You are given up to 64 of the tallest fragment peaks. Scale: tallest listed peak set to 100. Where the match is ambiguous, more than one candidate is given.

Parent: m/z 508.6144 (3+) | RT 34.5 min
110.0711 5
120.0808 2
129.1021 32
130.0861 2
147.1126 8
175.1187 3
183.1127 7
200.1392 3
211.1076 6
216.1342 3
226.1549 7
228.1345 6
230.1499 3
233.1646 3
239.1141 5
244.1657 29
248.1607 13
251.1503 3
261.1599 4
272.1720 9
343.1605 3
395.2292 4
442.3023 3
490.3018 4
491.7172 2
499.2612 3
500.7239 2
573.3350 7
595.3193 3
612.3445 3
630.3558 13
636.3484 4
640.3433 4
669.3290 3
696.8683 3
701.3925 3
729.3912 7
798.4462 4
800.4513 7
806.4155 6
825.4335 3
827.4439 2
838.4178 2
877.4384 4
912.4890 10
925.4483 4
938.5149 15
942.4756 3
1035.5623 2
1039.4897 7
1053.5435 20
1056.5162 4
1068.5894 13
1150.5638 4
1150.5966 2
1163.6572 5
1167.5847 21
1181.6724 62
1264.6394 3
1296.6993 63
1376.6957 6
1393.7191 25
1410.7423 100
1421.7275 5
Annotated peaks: 129.1021 (y1-H2O) | 130.0861 (y1-NH3) | 147.1126 (y1) | 200.1392 (a2) | 211.1076 (b2-NH3) | 216.1342 (int. SK) | 226.1549 (y2-H2O) | 228.1345 (b2) | 230.1499 (y4++) | 244.1657 (y2) | 343.1605 (b3) | 499.2612 (int. NDLR) | 573.3350 (y6) | 595.3193 (b5-NH3) | 612.3445 (b5) | 630.3558 (y7) | 640.3433 (y13-NH3++) | 696.8683 (y14-H2O++) | 701.3925 (y8) | 806.4155 (b7-NH3) | 912.4890 (y10) | 1068.5894 (y11) | 1163.6572 (y12-H2O) | 1181.6724 (y12) | 1296.6993 (y13) | 1393.7191 (y14-NH3) | 1410.7423 (y14)
Peptide candidates:
#1 LNDLRPNAGGGSKPK | 0.99
Modifications: none | Monoisotopic mass: 1522.8216 Da | Precursor error: -0.1 ppm | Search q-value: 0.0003 | Residues whose order the peaks leave open: P6-N7, S12-K13

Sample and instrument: Digest: trypsin. The measurements were made on Orbitrap Exploris 480.